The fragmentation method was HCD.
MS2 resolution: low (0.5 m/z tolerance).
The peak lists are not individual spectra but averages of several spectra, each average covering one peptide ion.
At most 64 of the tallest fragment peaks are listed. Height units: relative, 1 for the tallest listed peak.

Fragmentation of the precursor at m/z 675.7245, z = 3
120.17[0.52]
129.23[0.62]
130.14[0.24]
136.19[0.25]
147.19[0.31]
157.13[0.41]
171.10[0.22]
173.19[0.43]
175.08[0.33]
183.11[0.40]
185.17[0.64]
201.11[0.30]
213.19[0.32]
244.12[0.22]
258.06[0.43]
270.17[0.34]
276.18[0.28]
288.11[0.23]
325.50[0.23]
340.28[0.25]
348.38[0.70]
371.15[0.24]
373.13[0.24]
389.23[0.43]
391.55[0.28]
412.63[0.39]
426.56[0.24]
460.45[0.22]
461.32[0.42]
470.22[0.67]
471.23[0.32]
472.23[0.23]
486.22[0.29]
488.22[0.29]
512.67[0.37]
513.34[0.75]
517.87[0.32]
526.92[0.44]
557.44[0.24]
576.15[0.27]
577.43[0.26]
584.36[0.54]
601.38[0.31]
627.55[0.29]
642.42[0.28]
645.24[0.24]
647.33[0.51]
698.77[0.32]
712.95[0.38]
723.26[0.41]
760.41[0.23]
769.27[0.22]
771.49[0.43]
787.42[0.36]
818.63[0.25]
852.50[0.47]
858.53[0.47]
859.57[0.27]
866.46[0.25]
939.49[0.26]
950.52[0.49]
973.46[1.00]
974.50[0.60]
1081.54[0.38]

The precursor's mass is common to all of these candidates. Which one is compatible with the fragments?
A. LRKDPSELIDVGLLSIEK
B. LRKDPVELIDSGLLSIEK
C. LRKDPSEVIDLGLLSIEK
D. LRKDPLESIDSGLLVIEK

Choice D, LRKDPLESIDSGLLVIEK. Matched b and y ions: 12 for A, 6 for B, 7 for C and 21 for D.

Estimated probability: 99%
Ions assigned: 147.19: y1; 270.17: b2; 276.18: y2; 371.15: y3-H2O; 389.23: y3; 470.22: b8(2+); 488.22: y4; 513.34: b4; 526.92: b9(2+); 601.38: y5; 712.95: b13(2+); 760.41: b14-H2O(2+); 769.27: b14(2+); 771.49: y7; 852.50: b7; 858.53: y8; 859.57: y8 13C; 866.46: b16-H2O(2+); 939.49: b8; 973.46: y9; 974.50: y9 13C